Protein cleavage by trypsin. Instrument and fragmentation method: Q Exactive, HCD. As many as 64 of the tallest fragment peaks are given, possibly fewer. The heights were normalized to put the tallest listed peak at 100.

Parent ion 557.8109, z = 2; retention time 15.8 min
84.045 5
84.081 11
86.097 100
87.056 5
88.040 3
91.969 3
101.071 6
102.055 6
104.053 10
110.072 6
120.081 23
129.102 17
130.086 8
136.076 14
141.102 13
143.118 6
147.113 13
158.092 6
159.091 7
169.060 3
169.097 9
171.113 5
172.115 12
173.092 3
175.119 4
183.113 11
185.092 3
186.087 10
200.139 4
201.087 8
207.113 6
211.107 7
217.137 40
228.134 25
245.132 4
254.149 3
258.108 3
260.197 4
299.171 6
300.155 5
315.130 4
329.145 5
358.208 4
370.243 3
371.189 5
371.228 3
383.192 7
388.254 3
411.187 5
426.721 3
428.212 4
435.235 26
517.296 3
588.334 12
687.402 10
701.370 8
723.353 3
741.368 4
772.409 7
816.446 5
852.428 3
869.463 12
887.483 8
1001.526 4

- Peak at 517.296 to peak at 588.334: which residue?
  The interval measures 71.038 and matches alanine (A), residue mass 71.037.

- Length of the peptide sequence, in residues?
  Peptide length = 10 residues.

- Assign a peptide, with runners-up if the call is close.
  INAEVAEQLK
Assignment confidence: 99%

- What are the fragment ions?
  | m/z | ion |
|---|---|
| 84.045 | Imm-E-H2O |
| 84.081 | Imm-K-NH3 |
| 86.097 | Imm-L/I |
| 87.056 | Imm-N |
| 101.071 | Imm-Q |
| 102.055 | Imm-E |
| 129.102 | y1-H2O |
| 130.086 | y1-NH3 |
| 143.118 | internal-VA-CO |
| 147.113 | y1 |
| 158.092 | internal-NA-CO |
| 171.113 | internal-VA |
| 173.092 | internal-AE-CO |
| 186.087 | internal-NA |
| 200.139 | a2 |
| 201.087 | internal-AE |
| 211.107 | b2-NH3 |
| 228.134 | b2 |
| 258.108 | internal-EQ |
| 260.197 | y2 |
| 299.171 | b3 |
| 300.155 | internal-AEV |
| 315.130 | internal-NAE |
| 329.145 | internal-AEQ |
| 370.243 | y3-H2O |
| 371.228 | y3-NH3 |
| 388.254 | y3 |
| 411.187 | b4-NH3 |
| 428.212 | b4 |
| 435.235 | y8-H2O^2 |
| 517.296 | y4 |
| 588.334 | y5 |
| 687.402 | y6 |
| 816.446 | y7 |
| 887.483 | y8 |
| 1001.526 | y9 |

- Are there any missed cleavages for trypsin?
  Missed cleavages: none.